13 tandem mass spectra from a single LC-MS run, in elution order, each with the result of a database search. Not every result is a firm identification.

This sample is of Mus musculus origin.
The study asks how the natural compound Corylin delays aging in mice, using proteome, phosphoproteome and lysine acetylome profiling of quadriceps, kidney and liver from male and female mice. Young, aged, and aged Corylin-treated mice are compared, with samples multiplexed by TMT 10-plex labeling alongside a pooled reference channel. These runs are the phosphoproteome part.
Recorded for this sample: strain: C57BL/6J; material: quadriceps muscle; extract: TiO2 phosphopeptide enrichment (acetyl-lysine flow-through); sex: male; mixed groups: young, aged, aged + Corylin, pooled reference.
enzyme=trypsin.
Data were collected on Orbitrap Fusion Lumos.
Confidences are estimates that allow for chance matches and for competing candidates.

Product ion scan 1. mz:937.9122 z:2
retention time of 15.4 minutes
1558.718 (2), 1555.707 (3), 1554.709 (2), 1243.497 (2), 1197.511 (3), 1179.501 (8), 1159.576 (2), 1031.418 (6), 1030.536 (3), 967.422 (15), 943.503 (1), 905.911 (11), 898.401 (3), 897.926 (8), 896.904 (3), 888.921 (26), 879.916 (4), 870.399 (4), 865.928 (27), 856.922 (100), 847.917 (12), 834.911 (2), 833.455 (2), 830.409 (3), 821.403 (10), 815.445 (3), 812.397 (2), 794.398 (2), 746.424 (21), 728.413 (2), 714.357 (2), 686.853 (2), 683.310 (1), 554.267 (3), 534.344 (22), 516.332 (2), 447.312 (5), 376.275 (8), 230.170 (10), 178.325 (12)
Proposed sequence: [+42.0106]-M[+15.9949]NTGRESQS[+79.9663]PDSAK[+229.1629], probability 65% / [+42.0106]-M[+15.9949]NTGRES[+79.9663]QSPDSAK[+229.1629], probability 30%
Ion assignments under the best match:
m/z 888.921: p-H3PO4^2
m/z 534.344: y3
m/z 746.424: y5
m/z 905.911: p-CH4SO^2
m/z 230.170: whole tag
m/z 376.275: y1
m/z 1031.418: b9-H3PO4
m/z 447.312: y2
m/z 1030.536: y8-H3PO4
m/z 554.267: b5-CH4SO
m/z 815.445: y6-H3PO4
m/z 1555.707: y12-NH3+i
m/z 898.401: b8-CH4SO
m/z 794.398: y13-H3PO4^2
m/z 1554.709: y12-NH3
m/z 1243.497: b11-H3PO4
m/z 516.332: y3-H2O
m/z 686.853: y11-H3PO4^2
m/z 728.413: y5-H2O
m/z 1159.576: y9-H3PO4
m/z 683.310: b6-CH4SO
m/z 943.503: y7-H3PO4

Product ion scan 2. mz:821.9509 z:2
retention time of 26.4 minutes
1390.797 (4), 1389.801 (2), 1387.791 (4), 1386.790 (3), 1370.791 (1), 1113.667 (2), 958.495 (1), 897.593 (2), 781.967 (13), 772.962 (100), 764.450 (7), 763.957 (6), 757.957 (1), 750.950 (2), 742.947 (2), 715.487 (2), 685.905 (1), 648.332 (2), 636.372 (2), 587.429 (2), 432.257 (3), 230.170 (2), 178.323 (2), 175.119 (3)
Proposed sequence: [+229.1629]-K[+229.1629]QLS[+79.9663]SEGTVR, probability 98%
Share of listed intensity explained: 73%
Ion assignments:
m/z 772.962: p-H3PO4^2
m/z 432.257: y4
m/z 175.119: y1
m/z 230.170: whole tag
m/z 587.429: b1
m/z 648.332: y6
m/z 1113.667: b6-H3PO4
m/z 636.372: b8-H3PO4^2
m/z 715.487: b2
m/z 897.593: b4-H3PO4
m/z 958.495: y9-H3PO4
m/z 685.905: b9-H3PO4^2

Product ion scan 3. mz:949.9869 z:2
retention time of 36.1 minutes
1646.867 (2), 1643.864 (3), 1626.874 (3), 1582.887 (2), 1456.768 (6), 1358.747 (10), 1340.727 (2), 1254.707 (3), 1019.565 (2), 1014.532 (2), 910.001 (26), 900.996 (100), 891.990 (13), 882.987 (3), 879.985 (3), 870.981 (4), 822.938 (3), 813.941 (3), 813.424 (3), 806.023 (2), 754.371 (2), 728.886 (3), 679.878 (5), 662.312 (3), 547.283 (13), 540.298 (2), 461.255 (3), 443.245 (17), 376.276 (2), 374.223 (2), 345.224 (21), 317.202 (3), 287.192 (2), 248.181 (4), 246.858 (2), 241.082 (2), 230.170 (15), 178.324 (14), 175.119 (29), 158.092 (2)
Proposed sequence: [+229.1629]-SGS[+79.9663]PLEK[+229.1629]DSDGLR, probability 99%
Share of listed intensity explained: 73%
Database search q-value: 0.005
Ion assignments:
m/z 900.996: p-H3PO4^2
m/z 175.119: y1
m/z 345.224: y3
m/z 443.245: b3-H3PO4
m/z 230.170: whole tag
m/z 547.283: y5
m/z 1358.747: y10
m/z 1456.768: b10-H3PO4
m/z 679.878: y10^2
m/z 1626.874: b12-H3PO4
m/z 728.886: b10-H3PO4^2
m/z 317.202: b1
m/z 1254.707: b8-H3PO4
m/z 813.941: b12-H3PO4^2
m/z 662.312: y6
m/z 158.092: y1-NH3
m/z 754.371: y11-H2O^2
m/z 1340.727: y10-H2O
m/z 1019.565: y7
m/z 540.298: b4-H3PO4
m/z 374.223: b2

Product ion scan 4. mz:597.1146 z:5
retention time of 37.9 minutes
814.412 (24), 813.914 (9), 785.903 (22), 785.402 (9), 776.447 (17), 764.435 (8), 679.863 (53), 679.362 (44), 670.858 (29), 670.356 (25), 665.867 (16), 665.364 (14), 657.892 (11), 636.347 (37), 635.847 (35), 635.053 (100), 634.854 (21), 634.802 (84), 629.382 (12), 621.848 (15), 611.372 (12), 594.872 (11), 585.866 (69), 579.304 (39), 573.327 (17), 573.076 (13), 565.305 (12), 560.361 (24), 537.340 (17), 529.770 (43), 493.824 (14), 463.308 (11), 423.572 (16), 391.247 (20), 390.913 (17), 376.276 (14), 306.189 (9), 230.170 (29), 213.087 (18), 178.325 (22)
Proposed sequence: [+229.1629]-SPERTEEVLSPDGSPSK[+229.1629]S[+79.9663]PSK[+229.1629], probability 95%
Share of listed intensity explained: 57%
Ion assignments:
m/z 585.866: y7-H3PO4^2
m/z 679.863: b10^2+i
m/z 679.362: b10^2
m/z 529.770: b7^2
m/z 579.304: b8^2
m/z 636.347: b9^2+i
m/z 635.847: b9^2
m/z 670.858: b10-H2O^2+i
m/z 230.170: whole tag
m/z 670.356: b10-H2O^2
m/z 560.361: y3
m/z 634.854: y7^2
m/z 213.087: int(PD)
m/z 537.340: y6-H3PO4^2
m/z 423.572: y7^3
m/z 493.824: y5-H3PO4^2
m/z 376.276: y1
m/z 629.382: y4-H3PO4
m/z 657.892: y9-H3PO4^2
m/z 463.308: y2
m/z 813.914: b13^2
m/z 785.402: b12^2

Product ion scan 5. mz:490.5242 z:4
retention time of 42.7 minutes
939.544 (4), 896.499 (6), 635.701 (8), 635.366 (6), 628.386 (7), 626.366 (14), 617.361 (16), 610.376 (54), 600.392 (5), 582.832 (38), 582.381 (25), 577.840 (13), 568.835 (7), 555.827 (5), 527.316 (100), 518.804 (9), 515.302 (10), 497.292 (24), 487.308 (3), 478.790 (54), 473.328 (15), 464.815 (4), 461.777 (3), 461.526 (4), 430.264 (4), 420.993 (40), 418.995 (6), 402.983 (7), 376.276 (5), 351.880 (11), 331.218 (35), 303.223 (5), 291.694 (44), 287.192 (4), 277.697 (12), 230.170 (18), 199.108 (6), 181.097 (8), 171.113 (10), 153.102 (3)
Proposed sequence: [+229.1629]-TPSLPT[+79.9663]PPTREPK[+229.1629], probability 98%
Share of listed intensity explained: 63%
Ion assignments:
m/z 527.316: y7^2
m/z 610.376: b4-H2O
m/z 478.790: y6^2
m/z 331.218: b1
m/z 497.292: b3-H2O
m/z 230.170: whole tag
m/z 617.361: y9-H3PO4^2
m/z 473.328: y2
m/z 351.880: y7^3
m/z 515.302: b3
m/z 171.113: int(PT-CO)
m/z 518.804: y7-NH3^2
m/z 181.097: int(PT-H2O)
m/z 628.386: b4
m/z 568.835: y8-H3PO4^2
m/z 199.108: int(PT)
m/z 376.276: y1
m/z 303.223: a1
m/z 600.392: a4
m/z 430.264: y5^2
m/z 939.544: y6-NH3
m/z 487.308: a3

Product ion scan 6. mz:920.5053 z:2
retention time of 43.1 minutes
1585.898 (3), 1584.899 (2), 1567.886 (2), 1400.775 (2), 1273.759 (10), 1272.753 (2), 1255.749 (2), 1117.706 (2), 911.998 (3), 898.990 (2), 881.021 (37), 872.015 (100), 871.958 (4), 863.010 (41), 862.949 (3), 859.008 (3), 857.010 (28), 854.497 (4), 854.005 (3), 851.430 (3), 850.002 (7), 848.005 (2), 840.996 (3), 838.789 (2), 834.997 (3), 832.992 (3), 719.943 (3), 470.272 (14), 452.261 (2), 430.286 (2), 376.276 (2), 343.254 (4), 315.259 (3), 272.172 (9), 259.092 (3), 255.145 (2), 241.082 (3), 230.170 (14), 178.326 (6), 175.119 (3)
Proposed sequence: [+229.1629]-LSSLEK[+229.1629]SS[+79.9663]PTPR, probability 70% / [+229.1629]-LSS[+79.9663]LEK[+229.1629]SSPTPR, probability 15% / [+229.1629]-LSSLEK[+229.1629]S[+79.9663]SPTPR, probability 5%
Ion assignments under the best match:
m/z 230.170: whole tag
m/z 470.272: y4
m/z 272.172: y2
m/z 343.254: b1
m/z 315.259: a1
m/z 175.119: y1
m/z 911.998: p-NH3^2
m/z 1272.753: b8-H3PO4
m/z 430.286: b2
m/z 452.261: y4-H2O
m/z 255.145: y2-NH3

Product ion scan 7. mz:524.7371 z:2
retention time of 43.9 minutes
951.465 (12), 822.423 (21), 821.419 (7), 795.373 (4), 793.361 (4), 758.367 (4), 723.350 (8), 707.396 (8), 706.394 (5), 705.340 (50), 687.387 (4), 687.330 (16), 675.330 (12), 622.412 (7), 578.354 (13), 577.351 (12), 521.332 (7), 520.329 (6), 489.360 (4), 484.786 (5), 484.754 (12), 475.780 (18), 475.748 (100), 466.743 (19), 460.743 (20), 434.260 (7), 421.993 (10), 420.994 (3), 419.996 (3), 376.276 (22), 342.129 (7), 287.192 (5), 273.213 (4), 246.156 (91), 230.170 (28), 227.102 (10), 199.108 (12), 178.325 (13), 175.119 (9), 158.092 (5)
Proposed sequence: [+229.1629]-GFSS[+79.9663]DAR, probability 75% / [+229.1629]-GFS[+79.9663]SDAR, probability 15%
Ion assignments under the best match:
m/z 475.748: p-H3PO4^2
m/z 246.156: y2
m/z 705.340: b5-H3PO4
m/z 230.170: whole tag
m/z 175.119: y1
m/z 434.260: b2
m/z 158.092: y1-NH3
m/z 287.192: b1

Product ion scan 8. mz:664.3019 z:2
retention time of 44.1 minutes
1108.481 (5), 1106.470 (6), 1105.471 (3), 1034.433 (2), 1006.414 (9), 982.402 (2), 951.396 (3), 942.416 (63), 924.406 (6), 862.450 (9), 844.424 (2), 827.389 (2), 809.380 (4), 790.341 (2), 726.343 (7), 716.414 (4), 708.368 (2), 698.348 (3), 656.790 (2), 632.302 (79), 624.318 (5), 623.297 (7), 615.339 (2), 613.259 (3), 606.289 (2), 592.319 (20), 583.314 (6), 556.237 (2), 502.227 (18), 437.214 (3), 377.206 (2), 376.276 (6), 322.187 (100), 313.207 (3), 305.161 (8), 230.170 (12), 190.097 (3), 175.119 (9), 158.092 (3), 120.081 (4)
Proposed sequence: [+229.1629]-M[+15.9949]Y[+79.9663]GITDFR, probability 99%
Share of listed intensity explained: 72%
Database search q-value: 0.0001
Ion assignments:
m/z 322.187: y2
m/z 632.302: p-CH4SO^2
m/z 942.416: b6-CH4SO
m/z 230.170: whole tag
m/z 1006.414: b6
m/z 175.119: y1
m/z 305.161: y2-NH3
m/z 726.343: b4-CH4SO
m/z 120.081: F immonium
m/z 613.259: b3-CH4SO
m/z 951.396: y7
m/z 158.092: y1-NH3
m/z 437.214: y3
m/z 377.206: b1
m/z 827.389: b5-CH4SO
m/z 790.341: b4
m/z 556.237: b2-CH4SO
m/z 708.368: y6

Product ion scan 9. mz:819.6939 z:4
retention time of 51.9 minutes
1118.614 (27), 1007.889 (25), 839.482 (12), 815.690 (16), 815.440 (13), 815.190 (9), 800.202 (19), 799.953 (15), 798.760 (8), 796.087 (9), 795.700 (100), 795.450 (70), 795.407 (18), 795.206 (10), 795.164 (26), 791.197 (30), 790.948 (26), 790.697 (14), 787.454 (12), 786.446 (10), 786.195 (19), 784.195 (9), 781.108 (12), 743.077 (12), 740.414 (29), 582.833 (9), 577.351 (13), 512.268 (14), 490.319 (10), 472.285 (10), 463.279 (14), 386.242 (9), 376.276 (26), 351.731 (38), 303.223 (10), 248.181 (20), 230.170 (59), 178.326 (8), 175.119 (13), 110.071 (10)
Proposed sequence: [+229.1629]-K[+229.1629]NSAT[+79.9663]PSELNEK[+229.1629]QELVYSNK[+229.1629], probability 70% / [+229.1629]-K[+229.1629]NS[+79.9663]ATPSELNEK[+229.1629]QELVYSNK[+229.1629], probability 20%
Ion assignments under the best match:
m/z 230.170: whole tag
m/z 740.414: y4
m/z 1118.614: y15^2
m/z 376.276: y1
m/z 815.690: p-NH3^4+i
m/z 512.268: b5-NH3^2
m/z 577.351: y3
m/z 815.440: p-NH3^4
m/z 839.482: y5
m/z 795.206: p-H3PO4^4
m/z 490.319: y2
m/z 386.242: b3-NH3^2
m/z 815.190: p-H2O^4

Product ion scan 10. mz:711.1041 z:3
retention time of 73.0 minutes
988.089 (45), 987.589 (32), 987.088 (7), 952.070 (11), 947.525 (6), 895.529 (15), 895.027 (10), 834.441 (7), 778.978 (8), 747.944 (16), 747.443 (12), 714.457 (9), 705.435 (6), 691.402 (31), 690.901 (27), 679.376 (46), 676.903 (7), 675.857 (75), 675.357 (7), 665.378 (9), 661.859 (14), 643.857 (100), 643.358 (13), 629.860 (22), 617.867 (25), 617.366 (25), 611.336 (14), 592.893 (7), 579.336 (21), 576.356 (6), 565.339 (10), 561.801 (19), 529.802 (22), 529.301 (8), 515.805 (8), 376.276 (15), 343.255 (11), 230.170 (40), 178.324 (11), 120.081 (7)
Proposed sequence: [+229.1629]-LATALQK[+229.1629]LEEAEK[+229.1629], probability 90%
Share of listed intensity explained: 16%
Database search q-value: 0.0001
Ion assignments:
m/z 230.170: whole tag
m/z 895.529: y12^2+i
m/z 376.276: y1
m/z 343.255: b1
m/z 895.027: y12^2
m/z 592.893: b7^2
m/z 834.441: y5
m/z 705.435: p-NH3^3
m/z 947.525: y6
m/z 576.356: y3

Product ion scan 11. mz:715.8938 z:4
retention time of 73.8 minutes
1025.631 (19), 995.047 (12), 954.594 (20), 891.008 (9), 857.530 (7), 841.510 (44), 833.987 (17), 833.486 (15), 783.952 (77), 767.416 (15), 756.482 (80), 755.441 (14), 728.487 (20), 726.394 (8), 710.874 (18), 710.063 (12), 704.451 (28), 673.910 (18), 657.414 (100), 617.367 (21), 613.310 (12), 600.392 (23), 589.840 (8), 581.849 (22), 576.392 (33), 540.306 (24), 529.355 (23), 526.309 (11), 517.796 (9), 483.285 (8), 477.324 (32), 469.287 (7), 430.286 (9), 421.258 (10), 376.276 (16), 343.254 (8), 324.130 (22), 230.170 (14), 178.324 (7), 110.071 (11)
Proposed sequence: [+229.1629]-ISVAGVTS[+79.9663]GNVGYLAHAIHQVTK[+229.1629], probability 98%
Share of listed intensity explained: 80%
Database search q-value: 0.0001
Ion assignments:
m/z 657.414: b5
m/z 756.482: b6
m/z 783.952: y12^2
m/z 841.510: y5
m/z 576.392: y3
m/z 477.324: y2
m/z 704.451: y4
m/z 600.392: b4
m/z 529.355: b3
m/z 581.849: y8^2
m/z 617.367: y9^2
m/z 954.594: y6
m/z 728.487: a6
m/z 1025.631: y7
m/z 673.910: y10^2
m/z 833.987: y13^2+i
m/z 376.276: y1
m/z 833.486: y13^2
m/z 755.441: y11^2
m/z 230.170: whole tag
m/z 110.071: H immonium
m/z 421.258: y5^2
m/z 430.286: b2
m/z 343.254: b1
m/z 857.530: b7
m/z 469.287: y6-NH3^2

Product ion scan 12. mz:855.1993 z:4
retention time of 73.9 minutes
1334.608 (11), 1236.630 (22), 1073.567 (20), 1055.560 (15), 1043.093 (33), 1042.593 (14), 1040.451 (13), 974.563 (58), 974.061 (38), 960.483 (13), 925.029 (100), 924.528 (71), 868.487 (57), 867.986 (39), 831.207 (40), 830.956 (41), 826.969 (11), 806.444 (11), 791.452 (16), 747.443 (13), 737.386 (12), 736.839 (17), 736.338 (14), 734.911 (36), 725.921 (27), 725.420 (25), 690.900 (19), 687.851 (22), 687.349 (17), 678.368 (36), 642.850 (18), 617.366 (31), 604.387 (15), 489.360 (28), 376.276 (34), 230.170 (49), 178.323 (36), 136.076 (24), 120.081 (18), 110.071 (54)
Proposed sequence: [+229.1629]-SLS[+79.9663]TSGESLYHVLGLDK[+229.1629]NATSDDIK[+229.1629], probability 40% / [+229.1629]-SLST[+79.9663]SGESLYHVLGLDK[+229.1629]NATSDDIK[+229.1629], probability 20% / [+229.1629]-S[+79.9663]LSTSGESLYHVLGLDK[+229.1629]NATSDDIK[+229.1629], probability 15% / [+229.1629]-SLSTS[+79.9663]GESLYHVLGLDK[+229.1629]NATSDDIK[+229.1629], probability 15%
Ion assignments under the best match:
m/z 925.029: y13^2+i
m/z 924.528: y13^2
m/z 974.563: y14^2+i
m/z 868.487: y12^2+i
m/z 110.071: H immonium
m/z 230.170: whole tag
m/z 830.956: y11-NH3^2
m/z 867.986: y12^2
m/z 974.061: y14^2
m/z 376.276: y1
m/z 1043.093: y15^2+i
m/z 489.360: y2
m/z 725.921: y9^2+i
m/z 725.420: y9^2
m/z 136.076: Y immonium
m/z 687.851: b11-H3PO4^2+i
m/z 1236.630: b10-H3PO4
m/z 1073.567: b9-H3PO4
m/z 736.839: b11^2+i
m/z 687.349: b11-H3PO4^2
m/z 604.387: y3
m/z 736.338: b11^2
m/z 1042.593: y15^2
m/z 960.483: b8-H3PO4
m/z 1040.451: b8-H2O
m/z 1334.608: b10
m/z 806.444: y5

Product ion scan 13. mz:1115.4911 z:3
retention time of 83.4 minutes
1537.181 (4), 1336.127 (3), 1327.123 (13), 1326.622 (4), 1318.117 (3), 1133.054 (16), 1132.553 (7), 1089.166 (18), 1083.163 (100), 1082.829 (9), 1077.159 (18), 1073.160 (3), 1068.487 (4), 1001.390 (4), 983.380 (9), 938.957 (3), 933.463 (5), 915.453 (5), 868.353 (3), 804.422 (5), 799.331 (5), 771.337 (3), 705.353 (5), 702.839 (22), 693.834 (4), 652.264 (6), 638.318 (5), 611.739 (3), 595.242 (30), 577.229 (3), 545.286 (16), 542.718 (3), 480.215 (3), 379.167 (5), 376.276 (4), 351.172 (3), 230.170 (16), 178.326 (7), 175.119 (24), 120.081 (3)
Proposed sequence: [+229.1629]-C[+45.9877]TDGFS[+79.9663]DTSSIGSVLDEADREVSNLTDR, probability 50% / [+229.1629]-C[+45.9877]TDGFSDT[+79.9663]SSIGSVLDEADREVSNLTDR, probability 15% / [+229.1629]-C[+45.9877]TDGFSDTS[+79.9663]SIGSVLDEADREVSNLTDR, probability 15% / [+229.1629]-C[+45.9877]TDGFSDTSS[+79.9663]IGSVLDEADREVSNLTDR, probability 10%
Ion assignments under the best match:
m/z 595.242: b3
m/z 175.119: y1
m/z 702.839: y12^2
m/z 545.286: y9^2
m/z 1133.054: y21^2+i
m/z 230.170: whole tag
m/z 1327.123: y25-H3PO4^2+i
m/z 1082.829: p-H3PO4^3
m/z 983.380: b7-H3PO4
m/z 1132.553: y21^2
m/z 652.264: b4
m/z 915.453: y8-H2O
m/z 638.318: y11^2
m/z 379.167: b1
m/z 799.331: b5
m/z 804.422: y7
m/z 933.463: y8
m/z 705.353: y6
m/z 1326.622: y25-H3PO4^2
m/z 693.834: y12-H2O^2
m/z 120.081: F immonium
m/z 351.172: a1
m/z 868.353: b6-H3PO4
m/z 771.337: a5
m/z 577.229: b3-H2O
m/z 480.215: b2